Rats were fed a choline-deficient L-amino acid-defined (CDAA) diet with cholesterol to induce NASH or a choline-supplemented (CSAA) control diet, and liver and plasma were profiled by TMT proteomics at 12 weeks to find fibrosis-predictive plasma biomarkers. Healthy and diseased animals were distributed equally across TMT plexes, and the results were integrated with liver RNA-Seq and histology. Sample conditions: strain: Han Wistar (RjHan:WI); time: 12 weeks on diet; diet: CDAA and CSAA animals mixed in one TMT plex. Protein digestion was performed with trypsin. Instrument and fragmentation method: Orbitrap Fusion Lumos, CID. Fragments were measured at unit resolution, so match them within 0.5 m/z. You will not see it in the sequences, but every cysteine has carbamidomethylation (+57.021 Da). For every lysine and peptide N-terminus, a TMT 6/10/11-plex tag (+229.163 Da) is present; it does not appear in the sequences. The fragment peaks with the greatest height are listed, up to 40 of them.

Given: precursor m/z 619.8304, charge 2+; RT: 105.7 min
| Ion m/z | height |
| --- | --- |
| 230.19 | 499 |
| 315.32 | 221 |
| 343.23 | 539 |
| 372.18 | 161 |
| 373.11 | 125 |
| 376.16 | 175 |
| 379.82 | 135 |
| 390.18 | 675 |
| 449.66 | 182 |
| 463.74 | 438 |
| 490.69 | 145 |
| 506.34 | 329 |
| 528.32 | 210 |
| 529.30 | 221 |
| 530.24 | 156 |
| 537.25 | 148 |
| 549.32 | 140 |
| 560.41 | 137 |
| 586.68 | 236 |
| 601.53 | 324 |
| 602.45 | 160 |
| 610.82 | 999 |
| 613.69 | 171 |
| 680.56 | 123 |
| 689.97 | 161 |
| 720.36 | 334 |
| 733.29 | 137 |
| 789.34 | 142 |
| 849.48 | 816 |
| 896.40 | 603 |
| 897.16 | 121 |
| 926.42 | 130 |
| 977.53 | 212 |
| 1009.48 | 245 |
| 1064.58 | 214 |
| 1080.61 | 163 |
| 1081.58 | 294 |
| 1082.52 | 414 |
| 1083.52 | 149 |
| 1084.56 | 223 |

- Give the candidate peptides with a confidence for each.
    IYDVEQSR, probability 98%

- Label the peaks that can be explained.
  390.18 y3, 733.29 y6, 896.40 y7, 343.23 b1, 506.34 b2, 720.36 b4, 849.48 b5, 977.53 b6, 1064.58 b7, 372.18 y3-H2O, 315.32 a1, 610.82 precursor-H2O^2+

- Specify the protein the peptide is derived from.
  IQ motif containing GTPase activating protein 2 (Iqgap2, A0A8I6AM38), residues 92 to 99; it is shared, with other genes numbering 1.

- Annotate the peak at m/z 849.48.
  Assignment for m/z 849.48: b5, i.e. the first 5 residues (IYDVE), charge 1+.

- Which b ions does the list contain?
  b1, b2, b4, b5, b6 and b7.